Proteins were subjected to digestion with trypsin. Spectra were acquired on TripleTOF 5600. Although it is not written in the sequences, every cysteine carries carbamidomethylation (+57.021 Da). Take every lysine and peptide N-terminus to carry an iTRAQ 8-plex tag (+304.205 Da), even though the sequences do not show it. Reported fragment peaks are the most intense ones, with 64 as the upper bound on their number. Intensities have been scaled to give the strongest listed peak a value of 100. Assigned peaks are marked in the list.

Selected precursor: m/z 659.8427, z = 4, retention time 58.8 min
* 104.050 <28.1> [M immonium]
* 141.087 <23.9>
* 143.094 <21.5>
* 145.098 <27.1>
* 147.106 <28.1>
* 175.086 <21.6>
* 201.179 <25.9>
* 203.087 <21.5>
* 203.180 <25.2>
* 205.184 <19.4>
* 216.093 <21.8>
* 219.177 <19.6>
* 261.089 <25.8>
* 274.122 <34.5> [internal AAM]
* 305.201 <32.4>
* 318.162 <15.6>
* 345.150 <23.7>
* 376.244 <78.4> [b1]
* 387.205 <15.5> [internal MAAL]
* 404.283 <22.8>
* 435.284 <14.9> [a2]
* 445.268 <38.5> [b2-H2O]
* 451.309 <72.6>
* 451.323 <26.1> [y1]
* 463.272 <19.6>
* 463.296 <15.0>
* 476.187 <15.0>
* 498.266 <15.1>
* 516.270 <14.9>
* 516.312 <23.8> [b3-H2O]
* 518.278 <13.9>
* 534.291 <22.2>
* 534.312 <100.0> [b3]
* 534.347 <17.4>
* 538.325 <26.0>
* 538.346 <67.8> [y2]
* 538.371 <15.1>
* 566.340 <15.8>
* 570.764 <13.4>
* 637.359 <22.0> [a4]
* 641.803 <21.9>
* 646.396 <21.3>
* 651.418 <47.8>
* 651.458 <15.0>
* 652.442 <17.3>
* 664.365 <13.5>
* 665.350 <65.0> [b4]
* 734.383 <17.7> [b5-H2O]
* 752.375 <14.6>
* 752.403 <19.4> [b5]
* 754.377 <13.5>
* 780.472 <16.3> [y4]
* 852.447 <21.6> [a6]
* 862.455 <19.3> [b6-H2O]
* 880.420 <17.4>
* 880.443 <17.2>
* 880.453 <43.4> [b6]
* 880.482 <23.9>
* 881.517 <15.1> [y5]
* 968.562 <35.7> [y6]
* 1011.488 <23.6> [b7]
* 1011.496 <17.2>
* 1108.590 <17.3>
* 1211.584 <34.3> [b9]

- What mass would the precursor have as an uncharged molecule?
  2635.342 Da, obtained as 4 × (m/z − 1.00728).

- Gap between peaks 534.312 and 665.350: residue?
  Here the gap is 131.038, a match for methionine (M) with its residue mass of 131.040.

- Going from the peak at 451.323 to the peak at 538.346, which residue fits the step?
  The gap equals 87.023 and corresponds to serine (S), which has a residue mass of 87.032.

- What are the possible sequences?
  ASAMSQMEAAMAALSTELSK [99%]

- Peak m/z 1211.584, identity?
  Assignment for m/z 1211.584: b9, i.e. the first 9 residues (ASAMSQMEA), charge 1+.

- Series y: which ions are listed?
  y1, y2, y4, y5 and y6.